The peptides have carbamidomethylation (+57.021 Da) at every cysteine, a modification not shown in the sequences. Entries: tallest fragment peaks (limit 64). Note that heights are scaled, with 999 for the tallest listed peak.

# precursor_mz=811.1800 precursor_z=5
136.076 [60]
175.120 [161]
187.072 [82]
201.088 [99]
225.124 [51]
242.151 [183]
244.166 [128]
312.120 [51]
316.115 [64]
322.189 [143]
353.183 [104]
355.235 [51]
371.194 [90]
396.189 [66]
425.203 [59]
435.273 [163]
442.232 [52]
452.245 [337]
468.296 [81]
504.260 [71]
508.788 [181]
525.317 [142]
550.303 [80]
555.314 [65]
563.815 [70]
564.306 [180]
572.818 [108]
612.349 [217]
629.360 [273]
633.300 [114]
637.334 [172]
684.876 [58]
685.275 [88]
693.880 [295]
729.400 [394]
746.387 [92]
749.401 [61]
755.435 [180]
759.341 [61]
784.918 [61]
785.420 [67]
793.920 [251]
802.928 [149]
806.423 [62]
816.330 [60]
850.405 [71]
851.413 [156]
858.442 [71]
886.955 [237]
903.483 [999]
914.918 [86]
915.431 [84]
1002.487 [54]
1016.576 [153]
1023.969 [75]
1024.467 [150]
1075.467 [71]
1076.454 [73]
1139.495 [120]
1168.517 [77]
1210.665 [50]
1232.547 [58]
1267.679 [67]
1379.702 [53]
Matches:
1. REETWGELIEKCLESMCQGEEAELQLPGHSGPPVR, probability 0.90
Formula: C171H271N49O59S3 | Calculated mass: 4050.8874 Da | Precursor mass error: -5.9 ppm | Matched intensity: 63% | Source protein: FK506-binding protein-like (FKBPL, Q9UIM3) | Organism: Homo sapiens
Marked peaks:
175.120 y1
187.072 internal-GE
201.088 internal-EA
242.151 internal-LQ
316.115 internal-GEE
353.183 internal-ELQ-18
355.235 internal-LQL
371.194 internal-ELQ
442.232 internal-AELQ
452.245 y9^2
468.296 y4
508.788 y10^2
525.317 y5
563.815 y11-18^2
564.306 y11-17^2
572.818 y11^2
612.349 y6
629.360 y12^2
684.876 y13-18^2
693.880 y13^2
729.400 y14^2
759.341 b6
784.918 y15-18^2
785.420 y15-18^2+i
793.920 y15^2
806.423 y8
858.442 y16^2
886.955 y17^2
903.483 y9
1016.576 y10

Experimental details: Sample origin: Homo sapiens. Fragmentation | HCD.